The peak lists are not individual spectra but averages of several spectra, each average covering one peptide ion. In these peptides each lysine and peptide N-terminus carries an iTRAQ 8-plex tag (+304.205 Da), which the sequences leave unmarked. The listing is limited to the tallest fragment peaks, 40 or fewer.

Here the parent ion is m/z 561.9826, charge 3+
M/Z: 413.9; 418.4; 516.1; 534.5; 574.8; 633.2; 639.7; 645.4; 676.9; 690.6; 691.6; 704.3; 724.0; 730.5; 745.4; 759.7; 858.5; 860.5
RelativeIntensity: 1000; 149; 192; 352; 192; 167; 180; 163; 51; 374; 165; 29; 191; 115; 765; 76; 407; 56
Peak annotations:
- 745.4: y6
- 858.5: y7
- 418.4: b1
- 413.9: b5++
- 690.6: b10++
Best match: IAEAHLLEQAER
Reliability: high, 90%
Monoisotopic mass: 1682.9258 Da
Explained intensity: 58%
Cleavages seen: 4 of 11
Taxon: Arabidopsis thaliana
Residues whose order the peaks leave open: A2-H5, L7-A10, E11-R12

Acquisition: The sample comes from Arabidopsis thaliana. Ion dissociation was performed by CID. MS2 resolution: low (0.5 m/z tolerance).